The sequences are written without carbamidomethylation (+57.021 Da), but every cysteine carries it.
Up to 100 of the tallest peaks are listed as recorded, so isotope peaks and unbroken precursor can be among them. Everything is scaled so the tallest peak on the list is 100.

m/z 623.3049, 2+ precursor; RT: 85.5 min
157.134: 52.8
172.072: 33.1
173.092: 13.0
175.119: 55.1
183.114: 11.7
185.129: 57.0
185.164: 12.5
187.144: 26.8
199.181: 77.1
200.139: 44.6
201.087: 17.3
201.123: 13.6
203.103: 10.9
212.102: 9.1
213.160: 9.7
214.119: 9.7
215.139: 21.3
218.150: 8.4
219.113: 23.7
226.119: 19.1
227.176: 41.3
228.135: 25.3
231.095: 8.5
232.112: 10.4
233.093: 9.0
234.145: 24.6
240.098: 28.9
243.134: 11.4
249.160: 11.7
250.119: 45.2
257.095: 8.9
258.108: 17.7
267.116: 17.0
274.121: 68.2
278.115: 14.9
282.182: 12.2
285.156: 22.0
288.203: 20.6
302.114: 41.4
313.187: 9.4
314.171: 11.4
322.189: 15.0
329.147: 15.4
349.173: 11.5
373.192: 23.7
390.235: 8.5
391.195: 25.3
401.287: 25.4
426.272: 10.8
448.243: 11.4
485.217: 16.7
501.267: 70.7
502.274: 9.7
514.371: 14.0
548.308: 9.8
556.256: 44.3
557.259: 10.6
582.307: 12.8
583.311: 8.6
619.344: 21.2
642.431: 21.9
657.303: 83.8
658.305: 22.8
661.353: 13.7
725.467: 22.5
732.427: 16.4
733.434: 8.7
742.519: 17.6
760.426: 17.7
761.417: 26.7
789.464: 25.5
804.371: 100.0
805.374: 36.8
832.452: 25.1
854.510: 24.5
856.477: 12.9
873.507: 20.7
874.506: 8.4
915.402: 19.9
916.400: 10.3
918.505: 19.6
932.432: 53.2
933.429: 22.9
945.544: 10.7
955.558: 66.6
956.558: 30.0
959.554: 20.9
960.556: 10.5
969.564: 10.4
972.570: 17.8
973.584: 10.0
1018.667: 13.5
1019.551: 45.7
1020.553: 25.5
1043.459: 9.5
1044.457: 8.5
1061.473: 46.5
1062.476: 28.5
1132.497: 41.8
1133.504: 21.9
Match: IAEQFTAM(diox)FR (high)
Precursor error: +7.5 ppm
Intensity explained: 30%
Bond coverage: 8 of 9
Source protein: Tubulin beta chain (A1YZ12)
Position in protein: 366-375
Residues whose order the peaks leave open: I1-A2
Assigned peaks: 175.119 [y1] | 322.189 [y2] | 485.217 [y3] | 556.256 [y4] | 657.303 [y5] | 804.371 [y6] | 932.432 [y7] | 1061.473 [y8] | 185.129 [b2] | 314.171 [b3] | 915.402 [y7-NH3] | 1043.459 [y8-H2O] | 157.134 [a2] | 329.147 [internal-AEQ] | 557.259 [y4 13C] | 658.305 [y5 13C] | 805.374 [y6 13C] | 916.400 [y7-NH3 13C] | 933.429 [y7 13C] | 1044.457 [y8-H2O 13C] | 1062.476 [y8 13C]

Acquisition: Peptides were produced with trypsin as the protease. Instrument of acquisition: Q Exactive.